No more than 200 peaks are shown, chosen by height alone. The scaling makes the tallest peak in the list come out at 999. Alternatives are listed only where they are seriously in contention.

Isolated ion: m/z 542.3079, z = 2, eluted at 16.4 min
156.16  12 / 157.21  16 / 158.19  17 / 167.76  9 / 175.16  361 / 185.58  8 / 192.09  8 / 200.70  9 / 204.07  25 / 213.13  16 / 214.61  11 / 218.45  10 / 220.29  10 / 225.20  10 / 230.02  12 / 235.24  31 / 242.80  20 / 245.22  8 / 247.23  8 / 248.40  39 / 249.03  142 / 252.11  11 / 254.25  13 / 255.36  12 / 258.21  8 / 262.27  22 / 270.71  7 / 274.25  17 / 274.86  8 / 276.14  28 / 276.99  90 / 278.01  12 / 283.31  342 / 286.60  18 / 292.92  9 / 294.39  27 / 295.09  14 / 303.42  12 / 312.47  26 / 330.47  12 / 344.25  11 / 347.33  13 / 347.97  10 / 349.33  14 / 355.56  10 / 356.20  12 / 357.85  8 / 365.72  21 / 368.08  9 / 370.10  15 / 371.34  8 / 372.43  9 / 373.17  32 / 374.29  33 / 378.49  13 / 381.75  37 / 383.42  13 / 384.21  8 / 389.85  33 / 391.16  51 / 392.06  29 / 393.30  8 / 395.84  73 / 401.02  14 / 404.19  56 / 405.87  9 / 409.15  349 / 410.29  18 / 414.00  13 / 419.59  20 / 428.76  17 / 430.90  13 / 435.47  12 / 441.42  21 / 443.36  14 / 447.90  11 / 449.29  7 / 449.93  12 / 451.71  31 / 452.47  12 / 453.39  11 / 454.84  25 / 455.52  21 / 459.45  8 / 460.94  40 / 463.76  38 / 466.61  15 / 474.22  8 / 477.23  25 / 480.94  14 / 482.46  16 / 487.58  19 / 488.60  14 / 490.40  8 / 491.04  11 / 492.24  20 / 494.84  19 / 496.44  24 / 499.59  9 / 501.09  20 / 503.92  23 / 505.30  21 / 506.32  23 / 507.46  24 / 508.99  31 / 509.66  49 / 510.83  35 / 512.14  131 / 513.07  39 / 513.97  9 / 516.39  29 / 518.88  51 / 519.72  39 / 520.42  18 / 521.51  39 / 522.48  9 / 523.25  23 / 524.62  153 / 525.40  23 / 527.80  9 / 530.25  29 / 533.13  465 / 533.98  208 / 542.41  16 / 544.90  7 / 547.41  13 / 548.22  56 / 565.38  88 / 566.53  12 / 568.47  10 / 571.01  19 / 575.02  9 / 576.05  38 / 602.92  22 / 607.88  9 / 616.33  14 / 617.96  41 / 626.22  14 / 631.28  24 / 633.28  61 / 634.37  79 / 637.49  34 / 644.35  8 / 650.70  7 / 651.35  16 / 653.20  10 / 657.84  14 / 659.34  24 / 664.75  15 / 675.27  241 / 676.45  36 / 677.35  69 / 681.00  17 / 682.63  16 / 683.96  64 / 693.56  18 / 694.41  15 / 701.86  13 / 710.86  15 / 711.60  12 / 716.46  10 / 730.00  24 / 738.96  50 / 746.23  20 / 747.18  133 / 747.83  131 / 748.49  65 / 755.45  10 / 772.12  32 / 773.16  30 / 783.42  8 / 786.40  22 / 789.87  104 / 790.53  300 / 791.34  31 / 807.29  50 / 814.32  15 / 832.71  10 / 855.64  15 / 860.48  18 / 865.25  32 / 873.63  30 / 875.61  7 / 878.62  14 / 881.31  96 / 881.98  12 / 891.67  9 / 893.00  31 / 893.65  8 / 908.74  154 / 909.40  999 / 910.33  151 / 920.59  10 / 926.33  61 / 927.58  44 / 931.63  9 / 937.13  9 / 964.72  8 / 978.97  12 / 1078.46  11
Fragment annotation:
b(7) 909.40
parent-H2O^2 533.13
y(1) 175.16
y(3) 409.15
y(4)^2 283.31
b(5) 675.27
b(7) 13C 910.33
a(2) 249.03
b(2) 276.99
y(4) 565.38
y(5)-NH3 677.35
y(4)-NH3 548.22
y(3)-H2O 391.16
y(6) 807.29
b(5) 13C 676.45
y(3) 13C 410.29
y(4) 13C 566.53
ID: YLLERPHR
How sure: confident
Alternatives: -
Theoretical neutral mass: 1082.5985 Da
Explained intensity: 42%
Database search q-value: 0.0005
Species: Trichococcus patagoniensis
Precursor neutral mass: 1082.601 Da

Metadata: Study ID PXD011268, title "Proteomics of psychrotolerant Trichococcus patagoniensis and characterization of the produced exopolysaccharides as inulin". organism=Trichococcus patagoniensis. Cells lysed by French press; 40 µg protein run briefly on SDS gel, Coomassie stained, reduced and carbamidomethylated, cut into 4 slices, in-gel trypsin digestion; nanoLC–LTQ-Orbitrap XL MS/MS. Experimental condition: strain: DSM 18806T; material: cells; treatment: growth at 30 °C; extract: French press lysate, in-gel tryptic digest; fraction: gel slice c. Enzymatic digestion was performed using trypsin. Tandem mass spectra were obtained by CID. Fragment tolerance: 0.5 m/z.